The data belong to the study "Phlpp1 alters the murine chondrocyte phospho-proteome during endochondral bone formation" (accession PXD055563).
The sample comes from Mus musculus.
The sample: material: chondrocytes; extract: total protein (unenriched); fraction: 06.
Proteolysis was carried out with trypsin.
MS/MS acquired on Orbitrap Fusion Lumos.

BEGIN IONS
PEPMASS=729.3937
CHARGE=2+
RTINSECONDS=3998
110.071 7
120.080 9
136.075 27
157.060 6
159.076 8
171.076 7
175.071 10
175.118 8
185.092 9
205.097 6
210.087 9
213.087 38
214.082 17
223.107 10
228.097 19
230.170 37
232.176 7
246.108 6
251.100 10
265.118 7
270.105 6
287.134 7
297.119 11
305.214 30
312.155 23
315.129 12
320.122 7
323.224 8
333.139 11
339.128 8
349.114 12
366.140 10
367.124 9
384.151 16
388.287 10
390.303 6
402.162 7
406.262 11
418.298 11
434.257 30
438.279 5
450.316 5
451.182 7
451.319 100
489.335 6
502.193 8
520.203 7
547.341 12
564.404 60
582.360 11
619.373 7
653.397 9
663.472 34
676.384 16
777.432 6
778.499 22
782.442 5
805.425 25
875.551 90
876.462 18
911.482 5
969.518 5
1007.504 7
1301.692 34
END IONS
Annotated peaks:
y1 +K(tmtpro): 451.319
y2 +L: 564.404
y3 +V: 663.472
y4 +D: 778.499
y5 +P: 875.551
y5++: 438.279
b2 +SS: 175.071
b4 +GT: 333.139
b2-H2O: 157.060
b3-H2O: 214.082
b4-H2O: 315.129
b5-H2O: 402.162
internal GT: 159.076
internal PD-CO: 185.092
internal PD: 213.087
internal SY-CO: 223.107
internal SGT-H2O: 228.097
internal SGT: 246.108
internal SY: 251.100
internal PDV: 312.155
Y immonium: 136.075
tag ion: 305.214
Shortlist:
#1 SSGTSYPDVLK(tmtpro), probability 0.99
Modified residues: a TMTpro tag on K11; Chemical formula: C58[13C]7H105N13[15N]2O22; Calculated mass: 1456.7734 Da; Matched intensity: 55%; From protein: Serine protease 1 (PRSS1, P00760); Residues: 149-159; Protein's organism: Bos taurus; Measured neutral mass: 1456.773 Da; Residues the ladder does not order: G3-T4, S5-Y6